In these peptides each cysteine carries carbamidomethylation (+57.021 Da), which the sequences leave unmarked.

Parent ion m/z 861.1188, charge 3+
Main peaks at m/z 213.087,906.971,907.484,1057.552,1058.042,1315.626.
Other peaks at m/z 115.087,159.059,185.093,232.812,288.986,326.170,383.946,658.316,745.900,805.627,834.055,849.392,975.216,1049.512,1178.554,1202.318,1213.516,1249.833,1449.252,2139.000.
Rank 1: AAPDLSTLGLTILHESLSDSTGNIR
Probability: 90%
PTMs: none
Calculated mass: 2580.3395 Da
Bonds covered: 6 of 24
Source protein: Uncharacterized protein (TB927.1.1640, Q4GZ55)
Position in protein: 63-87
Species: Trypanosoma brucei
Explained peaks:
115.087 → a2
326.170 → int PDL
658.316 → y12++
849.392 → y8
906.971 → y17++
1049.512 → y10
1057.552 → y20++
1178.554 → y11
1315.626 → y12

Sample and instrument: The sample was obtained from Trypanosoma brucei. The sample: material: cells; time: bloodstream form. Protease: trypsin. Note that the instrument was Q Exactive. Processing: isotope clusters collapsed and converted to charge 1; other peaks left as measured.